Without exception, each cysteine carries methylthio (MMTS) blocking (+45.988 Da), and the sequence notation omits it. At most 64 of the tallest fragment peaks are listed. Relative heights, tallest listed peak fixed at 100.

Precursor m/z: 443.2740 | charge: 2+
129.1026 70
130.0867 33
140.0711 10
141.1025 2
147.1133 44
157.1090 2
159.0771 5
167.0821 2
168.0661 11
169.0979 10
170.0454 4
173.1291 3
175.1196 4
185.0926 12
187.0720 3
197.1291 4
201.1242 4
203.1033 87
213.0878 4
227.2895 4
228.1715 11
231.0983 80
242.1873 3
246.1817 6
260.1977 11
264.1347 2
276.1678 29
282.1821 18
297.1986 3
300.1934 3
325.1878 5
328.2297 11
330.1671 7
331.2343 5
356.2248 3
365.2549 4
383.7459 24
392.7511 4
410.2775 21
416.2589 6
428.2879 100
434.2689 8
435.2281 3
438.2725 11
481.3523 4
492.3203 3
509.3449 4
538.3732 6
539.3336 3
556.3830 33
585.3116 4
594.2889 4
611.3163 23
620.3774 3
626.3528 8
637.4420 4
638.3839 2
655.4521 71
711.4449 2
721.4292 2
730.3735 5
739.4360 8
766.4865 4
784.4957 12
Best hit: TEVKPALK 0.99
Modified residues: none; Chemical formula: C40H72N10O12; Mass error: +0.4 ppm; Share of listed intensity explained: 77%; Backbone bonds with an ion: 7 of 7; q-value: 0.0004; Cleavage: one end was not made by the enzyme; Order not shown by the fragments: none
Explained peaks:
129.1026 70 y1-H2O
130.0867 33 y1-NH3
140.0711 10 n/a
141.1025 2 PA-CO internal
147.1133 44 y1
157.1090 2 n/a
159.0771 5 n/a
167.0821 2 n/a
168.0661 11 n/a
169.0979 10 PA internal
170.0454 4 n/a
173.1291 3 n/a
175.1196 4 n/a
185.0926 12 n/a
187.0720 3 n/a
197.1291 4 n/a
201.1242 4 n/a
203.1033 87 a2
213.0878 4 b2-H2O
227.2895 4 n/a
228.1715 11 VK internal
231.0983 80 b2
242.1873 3 y2-H2O
246.1817 6 n/a
260.1977 11 y2
264.1347 2 n/a
276.1678 29 n/a
282.1821 18 PAL internal
297.1986 3 n/a
300.1934 3 n/a
325.1878 5 n/a
328.2297 11 y6++
330.1671 7 b3
331.2343 5 y3
356.2248 3 n/a
365.2549 4 n/a
383.7459 24 y7-H2O++
392.7511 4 y7++
410.2775 21 y4-H2O
416.2589 6 n/a
428.2879 100 y4
434.2689 8 precursor-H2O++
435.2281 3 n/a
438.2725 11 n/a
481.3523 4 n/a
492.3203 3 n/a
509.3449 4 n/a
538.3732 6 n/a
539.3336 3 n/a
556.3830 33 y5
585.3116 4 n/a
594.2889 4 n/a
611.3163 23 n/a
620.3774 3 n/a
626.3528 8 b6
637.4420 4 n/a
638.3839 2 n/a
655.4521 71 y6
711.4449 2 a7
721.4292 2 b7-H2O
730.3735 5 n/a
739.4360 8 b7
766.4865 4 y7-H2O
784.4957 12 y7

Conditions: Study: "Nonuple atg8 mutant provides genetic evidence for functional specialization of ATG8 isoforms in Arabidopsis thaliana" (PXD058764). The sample was taken from Arabidopsis thaliana. Sample conditions: strain: Col-0; material: seedlings, 7-day-old; extract: streptavidin pull-down of biotinylated proteins, on-bead trypsin digest. Digestion protease: trypsin. Instrument: Orbitrap Exploris 480, HCD.